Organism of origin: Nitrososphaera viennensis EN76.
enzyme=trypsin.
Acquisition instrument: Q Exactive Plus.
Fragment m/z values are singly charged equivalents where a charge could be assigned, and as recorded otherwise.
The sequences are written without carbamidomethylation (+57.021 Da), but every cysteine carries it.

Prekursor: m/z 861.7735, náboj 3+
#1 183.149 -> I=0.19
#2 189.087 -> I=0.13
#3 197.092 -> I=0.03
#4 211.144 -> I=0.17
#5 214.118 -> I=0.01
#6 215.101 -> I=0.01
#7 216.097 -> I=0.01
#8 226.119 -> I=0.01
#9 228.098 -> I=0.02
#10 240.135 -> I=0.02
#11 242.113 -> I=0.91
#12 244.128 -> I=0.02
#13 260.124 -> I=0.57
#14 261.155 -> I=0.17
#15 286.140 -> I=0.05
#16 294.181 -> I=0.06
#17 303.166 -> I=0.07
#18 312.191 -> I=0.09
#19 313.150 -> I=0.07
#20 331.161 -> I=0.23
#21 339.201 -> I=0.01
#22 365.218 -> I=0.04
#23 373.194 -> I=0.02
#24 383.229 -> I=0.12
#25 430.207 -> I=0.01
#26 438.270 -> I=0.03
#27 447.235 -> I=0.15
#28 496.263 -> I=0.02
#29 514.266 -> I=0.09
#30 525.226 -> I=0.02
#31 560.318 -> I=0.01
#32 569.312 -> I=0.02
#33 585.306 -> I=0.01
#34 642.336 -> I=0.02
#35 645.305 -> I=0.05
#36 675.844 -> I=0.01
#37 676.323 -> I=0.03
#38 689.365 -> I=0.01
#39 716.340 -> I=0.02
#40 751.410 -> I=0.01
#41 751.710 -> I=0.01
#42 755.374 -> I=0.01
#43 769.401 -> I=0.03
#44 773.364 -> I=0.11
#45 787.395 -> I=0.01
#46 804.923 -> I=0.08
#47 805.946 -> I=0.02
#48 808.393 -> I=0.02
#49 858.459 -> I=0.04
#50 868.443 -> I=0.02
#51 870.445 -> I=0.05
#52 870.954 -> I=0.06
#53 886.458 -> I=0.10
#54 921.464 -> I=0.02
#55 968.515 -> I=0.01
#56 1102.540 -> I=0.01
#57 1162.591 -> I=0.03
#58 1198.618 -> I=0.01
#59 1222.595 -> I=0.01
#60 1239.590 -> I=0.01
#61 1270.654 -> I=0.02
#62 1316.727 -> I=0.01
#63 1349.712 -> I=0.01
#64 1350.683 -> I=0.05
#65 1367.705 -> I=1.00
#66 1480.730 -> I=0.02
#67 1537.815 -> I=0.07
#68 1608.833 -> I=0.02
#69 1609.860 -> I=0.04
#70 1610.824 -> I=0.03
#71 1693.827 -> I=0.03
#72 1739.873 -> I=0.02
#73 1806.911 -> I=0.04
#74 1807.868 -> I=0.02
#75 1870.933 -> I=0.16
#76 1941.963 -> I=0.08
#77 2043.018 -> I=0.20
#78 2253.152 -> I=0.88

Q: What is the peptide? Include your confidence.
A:
1. STAAPLTAMMAGLPPARQEEIWNK	0.99

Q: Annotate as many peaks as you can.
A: y2 261.155; y3 447.235; y4 560.318; y5 689.365; y10 1270.654; y11 1367.705; y13 1537.815; y13^2+ 769.401; y14 1608.833; y14^2+ 804.923; y15 1739.873; y15^2+ 870.445; y16 1870.933; y17 1941.963; y18 2043.018; y20 2253.152; y21^2+ 1162.591; b2 189.087; b3 260.124; b4 331.161; b7 642.336; y2-NH3 244.128; y3-NH3 430.207; y11-H2O 1349.712; y11-NH3 1350.683; y11-NH3^2+ 675.844; b3-H2O 242.113; b4-H2O 313.150; a4 303.166; internal PL-CO 183.149; internal PL 211.144; internal AAP 240.135; internal PLT-H2O 294.181; internal PLT 312.191; internal AGLP 339.201; internal GLPP 365.218; internal APLT 383.229; internal PLTAM 514.266; internal PLTAMM 645.305; y15^2+ iso1 870.954

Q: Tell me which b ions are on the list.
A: b2, b3, b4 and b7.

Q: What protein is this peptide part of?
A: Putative methyltransferase type 11 (NVIE_027650, A0A060HUD7), residues 157 to 180.

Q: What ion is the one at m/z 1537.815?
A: For m/z 1537.815, the assignment is y13: the last 13 residues (GLPPARQEEIWNK), charge 1+.